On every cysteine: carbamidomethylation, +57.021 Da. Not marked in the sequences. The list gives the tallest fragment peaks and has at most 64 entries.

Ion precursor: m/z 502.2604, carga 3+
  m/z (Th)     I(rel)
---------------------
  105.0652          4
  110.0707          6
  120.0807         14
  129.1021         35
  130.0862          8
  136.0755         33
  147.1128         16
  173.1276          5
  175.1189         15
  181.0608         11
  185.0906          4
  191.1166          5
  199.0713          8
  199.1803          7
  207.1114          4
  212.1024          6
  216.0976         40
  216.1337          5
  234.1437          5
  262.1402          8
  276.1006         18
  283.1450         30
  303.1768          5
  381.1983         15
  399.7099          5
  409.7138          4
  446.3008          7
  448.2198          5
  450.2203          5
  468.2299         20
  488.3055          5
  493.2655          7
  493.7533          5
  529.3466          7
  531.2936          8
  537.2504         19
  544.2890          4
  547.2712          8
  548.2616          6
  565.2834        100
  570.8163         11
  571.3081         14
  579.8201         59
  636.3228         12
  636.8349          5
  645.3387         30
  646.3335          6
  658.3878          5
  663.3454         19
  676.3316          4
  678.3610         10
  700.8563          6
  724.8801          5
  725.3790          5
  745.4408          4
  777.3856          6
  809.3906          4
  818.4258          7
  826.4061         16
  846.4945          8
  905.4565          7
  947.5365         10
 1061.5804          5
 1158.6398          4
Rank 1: SQMPNTTEKLLDK
How sure: near certain
Also possible: n/a
Modifications: none
Bonds covered: 9 of 12
Precursor neutral mass: 1503.759 Da
Order not fixed by the main ion series: S1-Q2, E8-K9
Fragment assignments: y1 147.11; y2 262.14; y4 488.31; y6 745.44; y7 846.49; y8 947.54; y9 1061.58; y9^2 531.29; y10 1158.64; y10^2 579.82; y11^2 645.34; b2 216.10; y1-18 129.10; y1-17 130.09; y10-18^2 570.82; y10-17^2 571.31; y11-17^2 636.83; y12-17^2 700.86; b2-17 199.07

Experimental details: Sample details: run type: standard. Fragment ions were generated by HCD. The sample consists of synthetic peptides.